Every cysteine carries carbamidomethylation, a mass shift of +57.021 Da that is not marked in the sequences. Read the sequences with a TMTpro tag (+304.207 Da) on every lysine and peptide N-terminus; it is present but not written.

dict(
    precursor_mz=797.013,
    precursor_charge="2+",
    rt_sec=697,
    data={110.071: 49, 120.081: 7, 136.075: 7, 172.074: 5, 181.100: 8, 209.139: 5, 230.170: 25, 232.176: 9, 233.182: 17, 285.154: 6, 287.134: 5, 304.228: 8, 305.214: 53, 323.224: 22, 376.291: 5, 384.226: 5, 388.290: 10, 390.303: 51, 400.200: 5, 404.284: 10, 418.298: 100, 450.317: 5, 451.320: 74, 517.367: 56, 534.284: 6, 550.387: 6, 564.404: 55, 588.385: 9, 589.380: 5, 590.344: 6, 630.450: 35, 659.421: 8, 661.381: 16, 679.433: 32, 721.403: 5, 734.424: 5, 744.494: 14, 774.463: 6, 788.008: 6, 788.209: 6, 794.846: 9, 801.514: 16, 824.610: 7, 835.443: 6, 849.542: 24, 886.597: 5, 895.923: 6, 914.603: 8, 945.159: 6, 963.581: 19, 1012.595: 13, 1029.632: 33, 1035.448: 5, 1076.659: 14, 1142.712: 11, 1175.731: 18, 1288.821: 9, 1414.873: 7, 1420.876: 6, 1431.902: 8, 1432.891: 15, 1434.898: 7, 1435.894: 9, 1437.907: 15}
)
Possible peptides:
  IVLNGIDLK (confidence 0.99)
Modified residues: only the fixed ones | Chemical formula: C61[13C]14H131N13[15N]4O19 | Calculated mass: 1592.0158 Da | Share of listed intensity explained: 62% | Bond coverage: 8 of 8 | Source protein: UDP-N-acetylglucosamine--peptide N-acetylglucosaminyltransferase 110 kDa subunit (OGT, O15294) | Residues: 734-742 | Order taken from the database: none
Annotation:
451.320 y1
564.404 y2
679.433 y3
849.542 y5
963.581 y6
1076.659 y7
1175.731 y8
418.298 b1
517.367 b2
630.450 b3
744.494 b4
801.514 b5
914.603 b6
1029.632 b7
1142.712 b8
1012.595 b7-NH3
390.303 a1
788.008 p-H2O^2
285.154 int(LNG)
384.226 int(VLNG)
305.214 whole tag

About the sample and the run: Origin (species): Homo sapiens. The digest was prepared with trypsin. The fragmentation method was HCD, and the measurements were made on Orbitrap Astral.